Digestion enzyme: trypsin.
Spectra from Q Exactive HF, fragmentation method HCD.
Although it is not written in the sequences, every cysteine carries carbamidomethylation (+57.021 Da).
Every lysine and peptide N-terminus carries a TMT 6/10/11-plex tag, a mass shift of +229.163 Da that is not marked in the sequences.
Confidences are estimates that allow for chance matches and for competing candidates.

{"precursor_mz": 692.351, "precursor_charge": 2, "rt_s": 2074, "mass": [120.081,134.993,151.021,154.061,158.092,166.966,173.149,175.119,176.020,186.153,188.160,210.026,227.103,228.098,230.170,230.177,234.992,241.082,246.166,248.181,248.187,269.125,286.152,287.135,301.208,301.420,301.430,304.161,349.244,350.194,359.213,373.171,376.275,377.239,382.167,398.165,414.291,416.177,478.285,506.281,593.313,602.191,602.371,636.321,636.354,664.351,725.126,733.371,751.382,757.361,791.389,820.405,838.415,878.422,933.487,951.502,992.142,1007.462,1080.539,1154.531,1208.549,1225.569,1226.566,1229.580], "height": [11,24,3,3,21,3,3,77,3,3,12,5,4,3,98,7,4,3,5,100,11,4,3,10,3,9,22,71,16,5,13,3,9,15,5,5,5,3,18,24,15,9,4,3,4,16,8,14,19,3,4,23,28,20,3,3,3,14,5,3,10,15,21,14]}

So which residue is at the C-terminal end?
Residue: arginine (R).

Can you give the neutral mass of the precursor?
The value is 1382.687 Da, the product of (m/z − 1.00728) and 2.

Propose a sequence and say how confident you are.
FESASSIEER, very strong, 99%

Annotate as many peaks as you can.
- 230.170: tag ion
- 175.119: y1
- 304.161: y2
- 838.415: b6
- 506.281: b2
- 820.405: b6-H2O
- 158.092: y1-NH3
- 878.422: y8
- 751.382: b5
- 478.285: a2
- 664.351: b4
- 349.244: a1
- 593.313: b3
- 377.239: b1
- 1007.462: y9
- 733.371: b5-H2O
- 120.081: imm F
- 287.135: y2-NH3
- 1080.539: b8
- 791.389: y7
- 636.354: a4
- 416.177: y3-NH3
- 933.487: b7-H2O
- 286.152: y2-H2O
- 951.502: b7